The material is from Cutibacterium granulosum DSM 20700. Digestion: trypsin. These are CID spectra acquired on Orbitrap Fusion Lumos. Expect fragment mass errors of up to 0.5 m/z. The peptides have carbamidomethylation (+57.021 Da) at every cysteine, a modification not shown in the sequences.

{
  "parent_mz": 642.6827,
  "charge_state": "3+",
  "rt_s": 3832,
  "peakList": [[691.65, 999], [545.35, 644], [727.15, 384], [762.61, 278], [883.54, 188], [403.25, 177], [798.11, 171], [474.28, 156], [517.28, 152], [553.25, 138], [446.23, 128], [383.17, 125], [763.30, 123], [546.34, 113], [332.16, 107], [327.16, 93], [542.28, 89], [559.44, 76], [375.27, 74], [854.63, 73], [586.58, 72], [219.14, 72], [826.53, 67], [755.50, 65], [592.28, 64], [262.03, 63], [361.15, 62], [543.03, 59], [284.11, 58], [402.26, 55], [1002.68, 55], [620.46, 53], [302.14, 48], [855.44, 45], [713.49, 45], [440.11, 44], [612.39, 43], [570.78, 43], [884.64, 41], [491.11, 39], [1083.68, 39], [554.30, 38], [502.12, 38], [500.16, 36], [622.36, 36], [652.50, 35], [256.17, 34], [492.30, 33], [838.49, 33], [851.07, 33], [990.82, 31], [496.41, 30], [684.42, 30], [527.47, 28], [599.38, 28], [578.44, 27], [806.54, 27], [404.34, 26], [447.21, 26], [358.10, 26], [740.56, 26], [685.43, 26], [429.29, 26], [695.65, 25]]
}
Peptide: FALAAAPIPVHFVTGGN[Deamidated]SR (95%)
Modified residues: deamidation on N17
Molecular formula: C89H136N24O24
Theoretical neutral mass: 1925.0159 Da
Source protein: 2-C-methyl-D-erythritol 4-phosphate cytidylyltransferase (ispD, U1GJE8)
Taxon: Cutibacterium granulosum
Neutral mass: 1925.026 Da
Residues whose order the peaks leave open: F1-A2, P7-I8, P9-H11, F12-V13, T14-R19
Explained peaks:
b2 219.14
b3 332.16
a4 375.27
b4 403.25
b4 iso1 404.34
a5 446.23
b5 474.28
a6 517.28
b6 545.35
b6 iso1 546.34
y6 592.28
y13++ 691.65
y14++ 727.15
b8 755.50
y15++ 762.61
y16++ 798.11
y8 838.49
y17++ 854.63